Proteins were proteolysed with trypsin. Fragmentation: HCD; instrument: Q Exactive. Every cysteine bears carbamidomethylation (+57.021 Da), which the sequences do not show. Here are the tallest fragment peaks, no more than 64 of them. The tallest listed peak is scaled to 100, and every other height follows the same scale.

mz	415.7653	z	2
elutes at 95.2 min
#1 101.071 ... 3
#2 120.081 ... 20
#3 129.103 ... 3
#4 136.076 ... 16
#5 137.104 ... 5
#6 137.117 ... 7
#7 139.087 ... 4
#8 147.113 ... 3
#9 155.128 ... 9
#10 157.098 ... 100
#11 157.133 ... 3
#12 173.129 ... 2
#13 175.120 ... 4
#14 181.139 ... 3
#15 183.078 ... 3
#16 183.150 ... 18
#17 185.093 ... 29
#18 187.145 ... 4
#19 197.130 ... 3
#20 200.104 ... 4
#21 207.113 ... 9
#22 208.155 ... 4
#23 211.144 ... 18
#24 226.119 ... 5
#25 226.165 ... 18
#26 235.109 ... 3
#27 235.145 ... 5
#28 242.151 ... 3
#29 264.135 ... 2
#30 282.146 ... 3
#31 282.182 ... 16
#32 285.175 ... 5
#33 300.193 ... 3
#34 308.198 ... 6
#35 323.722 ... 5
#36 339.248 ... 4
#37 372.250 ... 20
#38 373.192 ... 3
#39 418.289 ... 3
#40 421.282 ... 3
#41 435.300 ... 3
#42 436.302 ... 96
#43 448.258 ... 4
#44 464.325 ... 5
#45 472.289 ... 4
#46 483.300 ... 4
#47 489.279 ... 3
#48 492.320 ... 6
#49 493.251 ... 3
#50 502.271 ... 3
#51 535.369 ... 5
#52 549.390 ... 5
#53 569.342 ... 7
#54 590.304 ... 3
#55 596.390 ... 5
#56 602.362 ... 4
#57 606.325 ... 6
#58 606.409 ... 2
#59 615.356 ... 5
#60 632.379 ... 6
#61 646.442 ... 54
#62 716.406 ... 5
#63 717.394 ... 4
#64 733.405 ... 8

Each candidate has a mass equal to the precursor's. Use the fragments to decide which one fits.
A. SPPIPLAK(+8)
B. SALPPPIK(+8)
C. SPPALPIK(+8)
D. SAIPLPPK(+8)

The answer is SPPIPLAK(+8), option A. Matched fragment ions of the b and y series: 10 for A, 2 for B, 7 for C and 2 for D.

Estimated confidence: high, 99%
Annotation: 137.117 y1-18, 155.128 y1, 157.098 a2, 183.150 PI-28 internal, 185.093 b2, 208.155 y2-18, 211.144 PI internal, 226.165 y2, 264.135 b3-18, 282.146 b3, 282.182 PLA internal, 308.198 PPI internal, 323.722 y6^2, 339.248 y3, 372.250 y7^2, 418.289 y4-18, 421.282 PIPL internal, 436.302 y4, 492.320 PIPLA internal, 549.390 y5, 646.442 y6